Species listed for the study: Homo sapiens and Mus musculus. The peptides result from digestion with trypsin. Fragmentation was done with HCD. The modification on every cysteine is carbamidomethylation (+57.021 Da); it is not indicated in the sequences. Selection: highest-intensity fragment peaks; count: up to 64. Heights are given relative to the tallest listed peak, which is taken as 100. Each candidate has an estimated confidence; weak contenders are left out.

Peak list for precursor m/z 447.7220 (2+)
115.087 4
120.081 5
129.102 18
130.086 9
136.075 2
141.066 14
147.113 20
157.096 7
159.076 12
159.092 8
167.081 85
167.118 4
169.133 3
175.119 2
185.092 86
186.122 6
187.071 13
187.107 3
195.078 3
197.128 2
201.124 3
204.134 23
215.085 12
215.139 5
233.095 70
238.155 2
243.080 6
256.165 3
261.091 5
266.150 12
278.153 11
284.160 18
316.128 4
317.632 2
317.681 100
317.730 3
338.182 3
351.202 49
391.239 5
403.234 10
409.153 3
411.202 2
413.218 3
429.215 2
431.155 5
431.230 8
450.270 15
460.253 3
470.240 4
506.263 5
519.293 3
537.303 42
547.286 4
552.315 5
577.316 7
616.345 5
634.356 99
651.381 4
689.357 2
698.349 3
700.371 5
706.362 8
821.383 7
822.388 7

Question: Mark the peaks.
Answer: 120.081: Imm-F; 129.102: y1-H2O; 130.086: y1-NH3; 147.113: y1; 157.096: internal-PS-CO; 167.081: internal-PS-H2O; 185.092: internal-PS; 186.122: y2-H2O; 187.107: y2-NH3; 204.134: y2; 233.095: a2; 243.080: b2-H2O; 261.091: b2; 266.150: internal-PSV-H2O; 284.160: internal-PSV; 317.681: y6²⁺; 351.202: y3; 431.230: internal-PSVF; 450.270: y4; 519.293: y5-H2O; 537.303: y5; 616.345: y6-H2O; 634.356: y6

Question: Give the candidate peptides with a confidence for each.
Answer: EMPSVFGK - high
Probably co-isolated: ADEWLMK, charge 2, m/z 446.71; its peaks: 187.071: b2; 278.153: y2; 391.239: y3; 577.316: y4; 706.362: y5; 821.383: y6